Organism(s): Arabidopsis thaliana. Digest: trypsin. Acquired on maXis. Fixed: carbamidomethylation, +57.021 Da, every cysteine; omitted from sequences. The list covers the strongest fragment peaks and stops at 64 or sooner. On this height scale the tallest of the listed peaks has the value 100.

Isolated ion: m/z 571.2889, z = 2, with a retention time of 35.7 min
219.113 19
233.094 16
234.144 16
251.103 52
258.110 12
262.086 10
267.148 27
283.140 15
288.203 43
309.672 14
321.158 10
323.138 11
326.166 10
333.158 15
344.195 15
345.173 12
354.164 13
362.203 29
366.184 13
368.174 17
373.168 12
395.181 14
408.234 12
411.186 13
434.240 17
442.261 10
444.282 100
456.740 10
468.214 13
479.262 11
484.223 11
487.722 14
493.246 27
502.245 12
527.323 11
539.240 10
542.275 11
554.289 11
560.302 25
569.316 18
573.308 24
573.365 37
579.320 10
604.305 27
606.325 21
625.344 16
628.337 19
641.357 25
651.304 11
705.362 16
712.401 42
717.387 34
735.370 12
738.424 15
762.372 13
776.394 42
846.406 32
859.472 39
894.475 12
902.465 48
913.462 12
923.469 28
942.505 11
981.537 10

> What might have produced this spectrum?
1. AFFANM[Oxidation]PLSK (99%)

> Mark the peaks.
219.113  b_2
234.144  y_2
333.158  internal-FAN
366.184  b_3
444.282  y_4
527.323  y_5-CH4SO
573.308  y_5-H2O
705.362  y_6
712.401  y_7-CH4SO
776.394  y_7
859.472  y_8-CH4SO
923.469  y_8
Further peaks fit a co-eluting peptide: DYQELMNTK, charge 2, m/z 571.26; its peaks: y_3 362.203, y_4 493.246, y_5 606.325, y_6 735.370